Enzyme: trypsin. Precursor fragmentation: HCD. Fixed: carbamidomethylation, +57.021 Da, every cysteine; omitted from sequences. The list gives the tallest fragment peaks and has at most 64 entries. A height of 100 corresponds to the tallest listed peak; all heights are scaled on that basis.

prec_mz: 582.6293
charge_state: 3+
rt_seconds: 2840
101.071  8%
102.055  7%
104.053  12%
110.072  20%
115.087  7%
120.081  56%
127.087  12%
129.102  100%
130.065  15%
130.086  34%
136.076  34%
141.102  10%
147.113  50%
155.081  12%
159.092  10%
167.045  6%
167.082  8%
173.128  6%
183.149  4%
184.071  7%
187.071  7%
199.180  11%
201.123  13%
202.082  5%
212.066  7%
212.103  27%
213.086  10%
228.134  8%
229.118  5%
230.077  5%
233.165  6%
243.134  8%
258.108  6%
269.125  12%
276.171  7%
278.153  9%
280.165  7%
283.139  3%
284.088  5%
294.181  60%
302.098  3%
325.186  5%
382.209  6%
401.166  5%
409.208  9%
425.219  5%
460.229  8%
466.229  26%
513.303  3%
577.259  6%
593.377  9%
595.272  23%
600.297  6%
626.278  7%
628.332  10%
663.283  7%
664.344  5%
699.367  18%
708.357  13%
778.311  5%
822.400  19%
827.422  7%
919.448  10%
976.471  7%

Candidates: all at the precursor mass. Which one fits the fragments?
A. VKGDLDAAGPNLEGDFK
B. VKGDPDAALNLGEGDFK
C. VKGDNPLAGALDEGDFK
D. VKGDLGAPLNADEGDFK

Option A. b and y ions matched to peaks: 14 for A, 5 for B, 5 for C and 6 for D.

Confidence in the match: confident
Fragment annotation: 102.055 -> Imm-E, 120.081 -> Imm-F, 127.087 -> int. GP-CO, 129.102 -> y1-H2O, 130.086 -> y1-NH3, 147.113 -> y1, 155.081 -> int. GP, 187.071 -> int. DA, 201.123 -> int. DL-CO, 212.103 -> int. PN, 228.134 -> int. NL, 229.118 -> int. DL, 243.134 -> int. LE, 258.108 -> int. DAA, 269.125 -> int. GPN, 276.171 -> y2-H2O, 284.088 -> int. EGD-H2O, 294.181 -> y2, 302.098 -> int. EGD, 325.186 -> int. PNL, 382.209 -> b4-H2O, 401.166 -> int. GDLD, 409.208 -> y3, 460.229 -> y8 2+, 466.229 -> y4, 513.303 -> b5, 577.259 -> y5-H2O, 595.272 -> y5, 626.278 -> int. PNLEGD, 628.332 -> b6, 699.367 -> b7, 708.357 -> y6, 822.400 -> y7, 827.422 -> b9, 919.448 -> y8, 976.471 -> y9